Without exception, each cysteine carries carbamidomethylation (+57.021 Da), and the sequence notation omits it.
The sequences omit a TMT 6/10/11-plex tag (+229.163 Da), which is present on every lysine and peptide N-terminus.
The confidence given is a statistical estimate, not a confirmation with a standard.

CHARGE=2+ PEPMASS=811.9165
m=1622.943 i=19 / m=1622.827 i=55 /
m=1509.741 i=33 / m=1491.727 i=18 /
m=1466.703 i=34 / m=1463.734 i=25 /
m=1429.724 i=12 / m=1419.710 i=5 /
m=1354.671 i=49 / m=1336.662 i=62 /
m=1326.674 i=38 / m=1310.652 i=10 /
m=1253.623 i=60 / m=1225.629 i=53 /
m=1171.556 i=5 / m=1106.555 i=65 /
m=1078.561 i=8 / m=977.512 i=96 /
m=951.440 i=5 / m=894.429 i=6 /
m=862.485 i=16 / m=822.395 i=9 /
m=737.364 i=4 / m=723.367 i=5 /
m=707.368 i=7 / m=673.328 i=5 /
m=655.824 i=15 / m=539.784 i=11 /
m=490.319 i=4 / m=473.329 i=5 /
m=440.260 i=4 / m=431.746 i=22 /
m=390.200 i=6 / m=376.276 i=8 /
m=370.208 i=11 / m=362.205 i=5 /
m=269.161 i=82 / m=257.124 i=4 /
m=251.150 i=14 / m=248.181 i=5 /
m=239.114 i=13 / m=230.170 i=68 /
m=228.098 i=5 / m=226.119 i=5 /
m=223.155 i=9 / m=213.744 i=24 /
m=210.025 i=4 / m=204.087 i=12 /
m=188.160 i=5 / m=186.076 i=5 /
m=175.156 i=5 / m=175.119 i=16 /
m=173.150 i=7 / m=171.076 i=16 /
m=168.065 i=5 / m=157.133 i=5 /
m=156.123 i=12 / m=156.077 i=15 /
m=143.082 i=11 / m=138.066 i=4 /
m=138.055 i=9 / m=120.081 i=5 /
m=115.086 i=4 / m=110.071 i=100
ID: CKDDEFTHL
Match probability: 0.99
Modified residues: only the fixed ones
Molecular formula: C65[13C]8H113N15[15N]2O22S
Precursor mass error: +0.5 ppm
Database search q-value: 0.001
Protein match: Calreticulin (CALR, P27797)
Residues: 163-171
Protein's organism: Homo sapiens
Measured neutral mass: 1621.818 Da
Stretches of unproven order: K2-D3
Ion assignments:
110.071	imm. H
120.081	imm. F
230.170	intact tag
239.114	internal TH
251.150	y2-H2O
269.161	y2
362.205	a1
370.208	y3
390.200	b1
737.364	b8-H2O++
862.485	b3
977.512	b4
1078.561	a5
1106.555	b5
1225.629	a6
1253.623	b6
1326.674	a7
1336.662	b7-H2O
1354.671	b7
1463.734	a8
1491.727	b8
1622.827	precursor

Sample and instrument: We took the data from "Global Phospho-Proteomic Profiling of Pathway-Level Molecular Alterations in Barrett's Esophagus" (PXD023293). Sampled organism(s): Homo sapiens. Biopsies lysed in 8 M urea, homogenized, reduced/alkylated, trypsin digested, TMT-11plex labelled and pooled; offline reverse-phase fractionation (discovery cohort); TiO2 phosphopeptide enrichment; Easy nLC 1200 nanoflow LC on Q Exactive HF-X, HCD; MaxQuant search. The sample: material: esophageal biopsy; multiplexed: Barrett's esophagus, paired adjacent normal and non-Barrett's control biopsies. Proteins were subjected to digestion with trypsin. What were the spectra measured on? Q Exactive HF-X. Charge deconvolution was applied to those fragments whose charge was readable.